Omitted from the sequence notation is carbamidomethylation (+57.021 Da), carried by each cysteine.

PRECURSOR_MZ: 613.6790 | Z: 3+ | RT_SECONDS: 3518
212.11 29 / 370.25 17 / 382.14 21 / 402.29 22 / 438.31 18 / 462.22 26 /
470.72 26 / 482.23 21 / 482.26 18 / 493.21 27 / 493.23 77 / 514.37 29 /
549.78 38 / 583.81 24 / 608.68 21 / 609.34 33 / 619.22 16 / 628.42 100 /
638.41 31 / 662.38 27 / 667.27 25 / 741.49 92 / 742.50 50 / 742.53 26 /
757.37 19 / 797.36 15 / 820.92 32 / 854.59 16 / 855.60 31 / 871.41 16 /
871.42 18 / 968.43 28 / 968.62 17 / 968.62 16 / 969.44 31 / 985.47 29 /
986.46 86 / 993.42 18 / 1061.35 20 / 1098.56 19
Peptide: KIQEEENNILNIILR
Match probability: 99%
Close rivals: -
Molecular formula: C80H139N23O26
Theoretical neutral mass: 1838.0262 Da
Error: -6.0 ppm
Intensity explained: 42%
Backbone bonds with an ion: 7 of 14
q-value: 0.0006
From protein: Uncharacterized protein (NEF87_004387, A0ABY6HZ00)
Location: 622-636
Protein's organism: Candidatus Lokiarchaeum
Measured neutral mass: 1838.015 Da
Annotated peaks: y4 514.37 | y5 628.42 | y6 741.49 | y7 854.59 | y8 968.62 | b3 370.25 | b6 757.37 | b7 871.42 | b8 985.47 | b8^2 493.23 | b9 1098.56 | b9^2 549.78 | b4-NH3 482.26 | b8-NH3 968.43

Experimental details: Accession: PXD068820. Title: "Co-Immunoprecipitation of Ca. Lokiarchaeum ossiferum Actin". Sample from Candidatus Lokiarchaeum ossiferum. Sample details: material: formaldehyde-crosslinked cell lysate; treatment: IgG beads (control); extract: immunoprecipitation, on-bead digest. The proteins underwent trypsin digestion. Analysis was carried out on timsTOF HT.